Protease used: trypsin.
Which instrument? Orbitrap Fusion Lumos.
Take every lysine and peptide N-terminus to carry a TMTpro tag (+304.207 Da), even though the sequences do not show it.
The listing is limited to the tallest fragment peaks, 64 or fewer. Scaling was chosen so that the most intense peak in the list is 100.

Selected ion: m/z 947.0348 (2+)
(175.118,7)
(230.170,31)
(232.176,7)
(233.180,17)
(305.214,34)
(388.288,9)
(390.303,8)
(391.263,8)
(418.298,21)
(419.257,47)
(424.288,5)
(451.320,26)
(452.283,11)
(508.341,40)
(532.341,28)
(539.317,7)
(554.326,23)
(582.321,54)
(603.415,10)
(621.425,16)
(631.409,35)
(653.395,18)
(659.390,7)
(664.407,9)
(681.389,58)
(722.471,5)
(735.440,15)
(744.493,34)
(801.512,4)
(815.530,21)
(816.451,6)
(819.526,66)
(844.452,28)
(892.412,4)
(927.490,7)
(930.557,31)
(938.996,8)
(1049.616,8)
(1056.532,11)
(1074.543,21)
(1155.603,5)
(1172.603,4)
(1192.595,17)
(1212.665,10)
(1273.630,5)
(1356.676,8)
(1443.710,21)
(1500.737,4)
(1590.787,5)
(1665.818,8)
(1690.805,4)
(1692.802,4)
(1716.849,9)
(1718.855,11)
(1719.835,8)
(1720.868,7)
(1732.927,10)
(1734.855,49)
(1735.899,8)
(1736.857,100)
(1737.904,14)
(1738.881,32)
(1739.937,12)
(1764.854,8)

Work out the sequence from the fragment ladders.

The precursor m/z of 947.0348 at charge 2+ translates to a neutral mass of 1892.055 Da.

y-ion ladder, read starting at the C-terminus, from H2O plus a proton (19.018):
y1 451.320: +432.302 = K(+304.21)
y2 508.341: +57.021 = G
y3 621.425: +113.084 = L/I
y4 722.471: +101.046 = T
y5 819.526: +97.055 = P
y7 1049.616: +230.090 = tentatively E + T, or M + V, order unknown
Delta mass, final y ion to intact peptide (MH+): 843.45 = a gap, not read here

The b series is read from the N-terminus and starts from a proton (1.007):
b1 419.257: +418.250 = N with the terminal +304.21
b2 582.321: +163.064 = Y
b3 681.389: +99.068 = V
b4 844.452: +163.063 = Y
b6 1074.543: +230.091 = tentatively E + T, or M + V, order unknown

Result: NYVY[230.091 Da]PTLGK, incomplete where a mass is shown. I and L are not distinguished.

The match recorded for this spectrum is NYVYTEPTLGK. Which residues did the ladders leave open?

TE weighs 230.090, for the gap of 230.091.
The whole peptide comes to 1892.054 Da, against 1892.055 measured.

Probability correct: 99%
Assignments: 819.526 is y5 | 681.389 is b3 | 582.321 is b2 | 419.257 is b1 | 508.341 is y2 | 305.214 is cleaved tag | 930.557 is y6-H2O | 844.452 is b4 | 451.320 is y1 | 554.326 is a2 | 1074.543 is b6 | 653.395 is a3 | 621.425 is y3 | 1056.532 is b6-H2O | 603.415 is y3-H2O | 391.263 is a1 | 1049.616 is y7 | 927.490 is b5-H2O | 722.471 is y4 | 801.512 is y5-H2O